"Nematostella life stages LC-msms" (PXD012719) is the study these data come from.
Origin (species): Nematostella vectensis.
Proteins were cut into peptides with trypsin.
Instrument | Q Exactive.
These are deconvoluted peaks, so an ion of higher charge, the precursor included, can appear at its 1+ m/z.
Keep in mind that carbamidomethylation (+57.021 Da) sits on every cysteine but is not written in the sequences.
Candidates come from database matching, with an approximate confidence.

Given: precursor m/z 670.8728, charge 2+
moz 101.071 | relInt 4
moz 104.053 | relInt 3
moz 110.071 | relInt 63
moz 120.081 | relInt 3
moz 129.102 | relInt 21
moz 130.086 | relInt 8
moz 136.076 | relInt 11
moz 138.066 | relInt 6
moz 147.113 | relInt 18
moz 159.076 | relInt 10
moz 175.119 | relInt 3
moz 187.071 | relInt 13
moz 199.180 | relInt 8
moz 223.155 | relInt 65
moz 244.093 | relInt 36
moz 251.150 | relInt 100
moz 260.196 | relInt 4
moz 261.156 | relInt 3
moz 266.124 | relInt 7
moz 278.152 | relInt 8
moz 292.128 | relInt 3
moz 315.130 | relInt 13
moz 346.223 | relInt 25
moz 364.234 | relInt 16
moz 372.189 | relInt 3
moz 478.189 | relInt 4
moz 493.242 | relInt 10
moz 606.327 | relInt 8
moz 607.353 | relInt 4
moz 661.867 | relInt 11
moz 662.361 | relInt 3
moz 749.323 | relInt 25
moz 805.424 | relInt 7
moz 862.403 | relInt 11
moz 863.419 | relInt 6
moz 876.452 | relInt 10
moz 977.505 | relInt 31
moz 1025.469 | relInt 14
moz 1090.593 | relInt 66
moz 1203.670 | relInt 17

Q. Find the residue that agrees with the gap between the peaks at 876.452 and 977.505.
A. Gap 101.053: threonine (T), residue mass 101.048.

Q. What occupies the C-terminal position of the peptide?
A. K (lysine).

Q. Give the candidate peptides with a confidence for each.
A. HLITAAQLSQMK, secure, 99%

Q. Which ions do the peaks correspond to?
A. 101.07 is immonium Q; 104.05 is immonium M; 110.07 is immonium H; 129.10 is y_1-H2O; 130.09 is y_1-NH3; 147.11 is y_1; 223.16 is a_2; 251.15 is b_2; 278.15 is y_2; 346.22 is b_3-H2O; 364.23 is b_3; 372.19 is int. TAAQ; 493.24 is y_4; 606.33 is y_5; 607.35 is b_6; 661.87 is parent-H2O²⁺; 662.36 is parent-NH3²⁺; 805.42 is y_7; 876.45 is y_8; 977.51 is y_9; 1090.59 is y_10; 1203.67 is y_11

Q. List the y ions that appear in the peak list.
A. y1, y2, y4, y5, y7, y8, y9, y10 and y11.

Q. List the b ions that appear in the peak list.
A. b2, b3 and b6.

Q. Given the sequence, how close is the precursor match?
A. The theoretical value, m/z 670.8714, yields a relative error of +2.1 ppm.